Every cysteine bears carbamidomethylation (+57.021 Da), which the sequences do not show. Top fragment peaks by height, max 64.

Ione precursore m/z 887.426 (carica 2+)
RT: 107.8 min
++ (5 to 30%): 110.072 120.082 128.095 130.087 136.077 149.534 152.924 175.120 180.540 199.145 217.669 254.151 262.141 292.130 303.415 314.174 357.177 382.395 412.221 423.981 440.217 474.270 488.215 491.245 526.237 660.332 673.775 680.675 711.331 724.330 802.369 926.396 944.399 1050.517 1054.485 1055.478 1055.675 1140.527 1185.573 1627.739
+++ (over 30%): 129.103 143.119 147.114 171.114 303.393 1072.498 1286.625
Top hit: VAEGMTLPELGYTQDK plus a sodium ion in place of a proton (+21.982 Da), site not determined
Probability: 90%
Protein's organism: Drosophila melanogaster
Precursor neutral mass: 1772.837 Da
Peak assignments: y1-H2O at 129.103, y1-NH3 at 130.087, imm(Y) at 136.077, a2 at 143.119, y1 at 147.114, b2 at 171.114, y2 at 262.141, b4 at 357.177, b5 at 488.215, y4 at 491.245, y6 at 711.331, y14++ at 802.369, y9-H2O at 1054.485, y9-NH3 at 1055.478, y9 at 1072.498, y10 at 1185.573, y11 at 1286.625, b15 at 1627.739

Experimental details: The biological source of the sample is Drosophila melanogaster. Cleaved with trypsin. Frag. method: HCD.